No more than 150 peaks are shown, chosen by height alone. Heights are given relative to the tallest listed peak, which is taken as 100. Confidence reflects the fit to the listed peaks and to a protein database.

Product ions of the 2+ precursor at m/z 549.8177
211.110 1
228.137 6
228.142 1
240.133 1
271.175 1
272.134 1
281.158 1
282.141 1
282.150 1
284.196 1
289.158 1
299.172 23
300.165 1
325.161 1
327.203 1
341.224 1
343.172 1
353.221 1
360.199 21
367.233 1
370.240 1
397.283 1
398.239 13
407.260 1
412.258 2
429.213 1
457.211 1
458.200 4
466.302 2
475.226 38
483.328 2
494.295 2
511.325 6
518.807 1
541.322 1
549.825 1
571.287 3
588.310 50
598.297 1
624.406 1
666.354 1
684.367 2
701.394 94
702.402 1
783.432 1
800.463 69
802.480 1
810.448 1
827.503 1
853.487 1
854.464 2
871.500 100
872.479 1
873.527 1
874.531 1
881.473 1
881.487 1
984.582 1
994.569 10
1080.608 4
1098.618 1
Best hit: NLAVLLDANR (firm)
Modifications: none | Calculated mass: 1097.6193 Da | Precursor mass error: +1.4 ppm | Share of listed intensity explained: 91% | Bond coverage: 7 of 9 | Protein match: Tail fiber protein (A0A6M4B9N9) | Residues: 77-86 | Neutral mass: 1097.621 Da | Stretches of unproven order: A8-R10
Assignments:
mz,ion
211.110,b2-NH3
228.137,b2
271.175,a3
272.134,y2-NH3
281.158,b3-H2O
282.141,b3-NH3
284.196,int LAV
299.172,b3
343.172,y3-NH3
360.199,y3
397.283,int LAVL
398.239,b4
457.211,y4-H2O
458.200,y4-NH3
475.226,y4
483.328,a5
494.295,b5-NH3
511.325,b5
571.287,y5-NH3
588.310,y5
624.406,b6
684.367,y6-NH3
701.394,y6
702.402,y6 isotope
783.432,y7-NH3
800.463,y7
853.487,y8-H2O
871.500,y8
984.582,y9

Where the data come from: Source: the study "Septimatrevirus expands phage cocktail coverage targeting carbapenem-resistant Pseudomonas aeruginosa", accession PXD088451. Septimatrevirus and Pbunavirus phages were isolated and characterized for host range against carbapenem-resistant Pseudomonas aeruginosa, cytotoxicity and cocktail stability. Proteomics was used to characterize a purified phage preparation (virion proteins); a single run is deposited. Protease: trypsin. The spectra were recorded on timsTOF HT.